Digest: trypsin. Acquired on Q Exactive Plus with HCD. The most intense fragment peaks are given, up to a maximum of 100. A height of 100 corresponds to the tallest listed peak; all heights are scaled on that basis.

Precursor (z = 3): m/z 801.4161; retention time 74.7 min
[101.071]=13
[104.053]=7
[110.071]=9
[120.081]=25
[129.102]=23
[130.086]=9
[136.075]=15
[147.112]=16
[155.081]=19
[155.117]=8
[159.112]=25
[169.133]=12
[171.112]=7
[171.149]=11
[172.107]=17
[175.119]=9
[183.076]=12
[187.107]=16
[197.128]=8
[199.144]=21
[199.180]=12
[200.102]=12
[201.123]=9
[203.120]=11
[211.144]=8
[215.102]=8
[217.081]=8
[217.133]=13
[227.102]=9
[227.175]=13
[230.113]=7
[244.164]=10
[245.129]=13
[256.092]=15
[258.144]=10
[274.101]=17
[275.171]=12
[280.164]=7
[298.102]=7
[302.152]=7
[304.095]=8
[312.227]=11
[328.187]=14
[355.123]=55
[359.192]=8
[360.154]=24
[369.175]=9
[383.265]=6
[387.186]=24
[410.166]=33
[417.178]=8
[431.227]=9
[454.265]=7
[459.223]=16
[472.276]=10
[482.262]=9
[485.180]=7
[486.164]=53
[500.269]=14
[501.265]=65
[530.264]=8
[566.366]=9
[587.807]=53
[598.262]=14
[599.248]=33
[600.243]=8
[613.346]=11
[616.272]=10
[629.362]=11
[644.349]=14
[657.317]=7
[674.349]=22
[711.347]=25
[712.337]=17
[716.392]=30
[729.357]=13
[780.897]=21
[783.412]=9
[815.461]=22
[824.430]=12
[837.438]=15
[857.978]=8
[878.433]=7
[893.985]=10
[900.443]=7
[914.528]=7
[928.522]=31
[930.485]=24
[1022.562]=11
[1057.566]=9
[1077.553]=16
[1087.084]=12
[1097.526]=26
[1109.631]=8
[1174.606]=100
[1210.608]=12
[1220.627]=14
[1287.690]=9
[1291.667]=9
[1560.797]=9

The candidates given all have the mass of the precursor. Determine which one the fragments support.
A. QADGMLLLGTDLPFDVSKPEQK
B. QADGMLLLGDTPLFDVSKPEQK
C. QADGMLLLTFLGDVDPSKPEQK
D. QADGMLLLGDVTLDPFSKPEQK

Best fit: A
The matched b and y ions number 19 for A, 17 for B, 12 for C and 12 for D.

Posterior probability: 0.99
Assigned peaks: 147.112 y1+, 275.171 y2+, 501.265 y4+, 629.362 y5+, 716.392 y6+, 815.461 y7+, 930.485 y8+, 1077.553 y9+, 1174.606 y10+, 587.807 y10++, 1287.690 y11+, 644.349 y11++, 1560.797 y14+, 780.897 y14++, 837.438 y15++, 893.985 y16++, 200.102 b2+, 616.272 b6+, 729.357 b7+, 129.102 y1-H2O+, 130.086 y1-NH3+, 258.144 y2-NH3+, 387.186 y3-NH3+, 183.076 b2-NH3+, 298.102 b3-NH3+, 355.123 b4-NH3+, 485.180 b5-H2O+, 486.164 b5-NH3+, 598.262 b6-H2O+, 599.248 b6-NH3+, 711.347 b7-H2O+, 712.337 b7-NH3+, 824.430 b8-H2O+, 1097.526 b11-H2O+, 1210.608 b12-H2O+, 101.071 a1+, 172.107 a2+, 159.112 internal VS-CO, 171.112 internal LG, 187.107 internal VS, 199.180 internal LL-CO, 211.144 internal LP, 215.102 internal DV, 217.081 internal TD, 227.102 internal PE, 227.175 internal LL, 245.129 internal ML, 256.092 internal GTD-H2O, 274.101 internal GTD, 302.152 internal GML, 304.095 internal DGM, 360.154 internal PFD, 417.178 internal DGML, 459.223 internal PFDV, 674.349 internal PFDVSK, 104.053 imm M, 120.081 imm F